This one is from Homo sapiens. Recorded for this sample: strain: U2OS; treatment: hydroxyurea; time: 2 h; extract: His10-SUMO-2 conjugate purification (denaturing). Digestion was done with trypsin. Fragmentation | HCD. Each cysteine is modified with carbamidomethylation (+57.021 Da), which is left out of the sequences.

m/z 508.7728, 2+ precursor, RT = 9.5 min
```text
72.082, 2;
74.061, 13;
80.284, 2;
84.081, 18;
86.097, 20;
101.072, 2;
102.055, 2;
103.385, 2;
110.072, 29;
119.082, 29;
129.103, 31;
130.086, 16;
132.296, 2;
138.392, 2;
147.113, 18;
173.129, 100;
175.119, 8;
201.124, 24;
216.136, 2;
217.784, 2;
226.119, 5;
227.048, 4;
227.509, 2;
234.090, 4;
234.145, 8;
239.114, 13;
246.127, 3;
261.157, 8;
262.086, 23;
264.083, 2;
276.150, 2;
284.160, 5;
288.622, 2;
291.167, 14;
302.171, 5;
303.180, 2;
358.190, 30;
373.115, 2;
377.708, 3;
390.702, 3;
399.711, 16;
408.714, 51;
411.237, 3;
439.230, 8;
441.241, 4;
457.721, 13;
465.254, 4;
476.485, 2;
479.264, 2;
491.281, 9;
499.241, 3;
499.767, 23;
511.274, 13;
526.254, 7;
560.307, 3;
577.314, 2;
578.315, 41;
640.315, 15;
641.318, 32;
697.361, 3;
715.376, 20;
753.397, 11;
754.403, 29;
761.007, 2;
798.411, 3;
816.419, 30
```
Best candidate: SITHSTVGSK (prob. 99%)
Elemental formula: C42H73N13O16; Precursor error: +1.2 ppm; Share of listed intensity explained: 69%; Taxon: Homo sapiens; Precursor neutral mass: 1015.531 Da
Ions assigned:
173.129 a2
408.714 y8(2+)
578.315 y6
129.103 y1-H2O
816.419 y8
358.190 y7(2+)
110.072 imm. H
201.124 b2
499.767 prec-H2O(2+)
715.376 y7
86.097 imm. L/I
147.113 y1
84.081 imm. K-NH3
399.711 y8-H2O(2+)
130.086 y1-NH3
291.167 y3
239.114 int(TH)
74.061 imm. T
491.281 y5
234.145 y2
439.230 b4
302.171 b3
284.160 b3-H2O
465.254 y9(2+)
560.307 y6-H2O
798.411 y8-H2O
697.361 y7-H2O
411.237 a4
216.136 y2-H2O
72.082 imm. V